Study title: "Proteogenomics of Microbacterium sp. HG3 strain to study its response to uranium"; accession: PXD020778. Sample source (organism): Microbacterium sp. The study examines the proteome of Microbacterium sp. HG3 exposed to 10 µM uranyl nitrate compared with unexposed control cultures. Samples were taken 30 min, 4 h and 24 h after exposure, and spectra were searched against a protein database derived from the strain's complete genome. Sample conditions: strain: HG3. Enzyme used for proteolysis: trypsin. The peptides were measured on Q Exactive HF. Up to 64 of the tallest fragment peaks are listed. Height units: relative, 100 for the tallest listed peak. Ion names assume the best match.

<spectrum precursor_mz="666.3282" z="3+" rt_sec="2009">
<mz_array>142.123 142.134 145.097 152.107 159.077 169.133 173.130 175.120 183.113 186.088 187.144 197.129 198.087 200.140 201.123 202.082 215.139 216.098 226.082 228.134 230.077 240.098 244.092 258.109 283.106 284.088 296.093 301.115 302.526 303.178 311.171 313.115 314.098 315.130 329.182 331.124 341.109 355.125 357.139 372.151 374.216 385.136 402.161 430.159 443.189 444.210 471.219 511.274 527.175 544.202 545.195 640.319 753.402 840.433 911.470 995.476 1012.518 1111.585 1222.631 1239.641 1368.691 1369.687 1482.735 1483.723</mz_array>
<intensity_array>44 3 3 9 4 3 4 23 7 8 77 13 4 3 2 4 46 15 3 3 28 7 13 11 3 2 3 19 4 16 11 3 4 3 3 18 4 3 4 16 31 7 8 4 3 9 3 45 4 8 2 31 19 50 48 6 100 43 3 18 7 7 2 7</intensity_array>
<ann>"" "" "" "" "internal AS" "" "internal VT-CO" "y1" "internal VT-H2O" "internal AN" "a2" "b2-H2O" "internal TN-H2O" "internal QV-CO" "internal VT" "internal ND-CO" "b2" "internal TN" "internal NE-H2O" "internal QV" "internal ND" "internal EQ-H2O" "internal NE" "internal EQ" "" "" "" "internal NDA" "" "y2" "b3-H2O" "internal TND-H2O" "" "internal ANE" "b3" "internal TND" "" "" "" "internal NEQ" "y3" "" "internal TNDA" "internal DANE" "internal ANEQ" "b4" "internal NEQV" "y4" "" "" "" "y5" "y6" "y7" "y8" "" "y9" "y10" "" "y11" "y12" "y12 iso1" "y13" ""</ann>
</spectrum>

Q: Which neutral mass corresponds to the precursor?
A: 1995.963 Da = 3 × (m/z − 1.00728).

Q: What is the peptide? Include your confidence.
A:
1. ITNDANEQVTASLEHAQR (confidence 99%)

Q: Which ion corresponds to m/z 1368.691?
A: That peak, m/z 1368.691, is y12: the last 12 residues (EQVTASLEHAQR), charge 1+.

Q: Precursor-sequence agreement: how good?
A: The calculated value is m/z 666.3276, and the resulting error is +0.9 ppm.

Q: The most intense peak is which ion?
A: At m/z 1012.518 the ion is y9, which denotes the last 9 residues (TASLEHAQR), charge 1+.